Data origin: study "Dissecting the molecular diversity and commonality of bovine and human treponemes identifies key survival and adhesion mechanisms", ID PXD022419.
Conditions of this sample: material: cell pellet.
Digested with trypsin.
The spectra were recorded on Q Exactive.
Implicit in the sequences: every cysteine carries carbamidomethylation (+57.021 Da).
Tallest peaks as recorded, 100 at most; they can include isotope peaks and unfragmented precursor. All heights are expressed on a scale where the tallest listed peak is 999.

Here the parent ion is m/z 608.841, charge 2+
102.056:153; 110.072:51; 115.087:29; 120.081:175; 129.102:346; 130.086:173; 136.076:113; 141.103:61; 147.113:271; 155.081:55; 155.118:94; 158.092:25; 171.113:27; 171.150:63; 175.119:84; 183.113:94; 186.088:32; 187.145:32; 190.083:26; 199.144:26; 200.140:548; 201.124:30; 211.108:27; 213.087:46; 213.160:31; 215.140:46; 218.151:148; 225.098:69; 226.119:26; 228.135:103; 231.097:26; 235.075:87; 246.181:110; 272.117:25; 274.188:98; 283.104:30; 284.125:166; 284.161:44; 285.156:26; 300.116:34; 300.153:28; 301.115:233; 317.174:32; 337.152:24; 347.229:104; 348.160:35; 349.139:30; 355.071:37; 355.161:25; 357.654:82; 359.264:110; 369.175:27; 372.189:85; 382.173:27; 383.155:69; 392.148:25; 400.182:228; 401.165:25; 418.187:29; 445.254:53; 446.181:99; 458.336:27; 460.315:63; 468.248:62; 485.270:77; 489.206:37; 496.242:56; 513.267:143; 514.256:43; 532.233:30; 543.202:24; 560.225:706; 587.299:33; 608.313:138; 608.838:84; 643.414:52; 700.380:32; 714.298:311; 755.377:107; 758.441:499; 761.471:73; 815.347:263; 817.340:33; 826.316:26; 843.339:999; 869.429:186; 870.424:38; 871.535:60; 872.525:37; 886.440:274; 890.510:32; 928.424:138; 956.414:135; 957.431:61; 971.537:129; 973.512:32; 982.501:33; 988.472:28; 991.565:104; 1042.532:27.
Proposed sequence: RMGEILEGIAK - probable
PTMs: none
Formula: C52H93N15O16S
Theoretical neutral mass: 1215.6645 Da
Matched intensity: 23%
Measured neutral mass: 1215.667 Da
Stretches of unproven order: R1-I5, E7-G8
Explained peaks:
ion	m/z
imm E	102.056
y1-H2O	129.102
y1-NH3	130.086
y1	147.113
y2-H2O	200.140
y2-NH3	201.124
y2	218.151
a3	317.174
b5	587.299
precursor++	608.838
b6	700.380
b8-NH3	869.429
b8	886.440
b9-NH3	982.501